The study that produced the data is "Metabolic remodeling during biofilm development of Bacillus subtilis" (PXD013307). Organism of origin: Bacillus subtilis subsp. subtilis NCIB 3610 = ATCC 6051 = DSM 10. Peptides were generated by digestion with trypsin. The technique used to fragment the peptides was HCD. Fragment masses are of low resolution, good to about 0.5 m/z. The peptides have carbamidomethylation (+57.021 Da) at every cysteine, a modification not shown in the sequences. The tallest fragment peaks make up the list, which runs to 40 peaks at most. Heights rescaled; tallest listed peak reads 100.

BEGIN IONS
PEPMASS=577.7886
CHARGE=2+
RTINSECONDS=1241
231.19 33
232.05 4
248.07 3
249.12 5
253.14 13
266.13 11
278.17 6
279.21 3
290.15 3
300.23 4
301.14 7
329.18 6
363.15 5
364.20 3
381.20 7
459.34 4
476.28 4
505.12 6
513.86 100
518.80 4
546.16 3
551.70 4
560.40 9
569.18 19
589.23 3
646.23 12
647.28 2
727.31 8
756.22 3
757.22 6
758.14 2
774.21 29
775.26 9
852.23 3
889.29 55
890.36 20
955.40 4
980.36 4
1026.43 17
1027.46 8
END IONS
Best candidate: KHDQGLWDR (secure)
Monoisotopic mass: 1153.5629 Da
Mass error: -0.2 ppm
Share of listed intensity explained: 68%
Cleavages seen: 8 of 8
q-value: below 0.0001
Source protein: Uncharacterized protein YwhD (ywhD, P70996)
Residues: 150-158
Taxon: Bacillus subtilis
Neutral mass: 1153.563 Da
Labelled peaks: 513.86: y8++, 889.29: y7, 774.21: y6, 890.36: y7 13C, 1026.43: y8, 646.23: y5, 266.13: b2, 775.26: y6 13C, 1027.46: y8 13C, 381.20: b3, 757.22: y6-NH3, 249.12: b2-NH3, 363.15: b3-H2O, 476.28: y3, 980.36: b8, 756.22: y6-H2O, 589.23: y4, 290.15: y2, 248.07: b2-H2O, 758.14: y6-NH3 13C, 647.28: y5 13C